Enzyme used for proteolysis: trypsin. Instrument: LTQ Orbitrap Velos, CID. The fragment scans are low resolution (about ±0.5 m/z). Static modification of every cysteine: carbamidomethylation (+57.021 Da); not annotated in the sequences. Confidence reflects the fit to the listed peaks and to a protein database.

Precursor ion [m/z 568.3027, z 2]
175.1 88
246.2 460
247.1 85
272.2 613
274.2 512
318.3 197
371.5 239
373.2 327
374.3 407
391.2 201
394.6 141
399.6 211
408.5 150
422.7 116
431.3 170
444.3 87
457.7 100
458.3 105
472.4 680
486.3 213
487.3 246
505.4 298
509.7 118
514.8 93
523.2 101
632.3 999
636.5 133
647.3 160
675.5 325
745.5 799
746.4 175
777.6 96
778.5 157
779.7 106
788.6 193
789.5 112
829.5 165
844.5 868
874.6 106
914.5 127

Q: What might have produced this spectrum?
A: QYVLCTVPR (prob. 99%)

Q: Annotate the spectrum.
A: 175.1 = y1; 272.2 = y2; 472.4 = y4; 632.3 = y5; 745.5 = y6; 844.5 = y7; 391.2 = b3; 274.2 = b2-H2O; 486.3 = b4-H2O; 487.3 = b4-NH3; 647.3 = b5-NH3; 373.2 = b3-H2O or y6 2+; 746.4 = y6 13C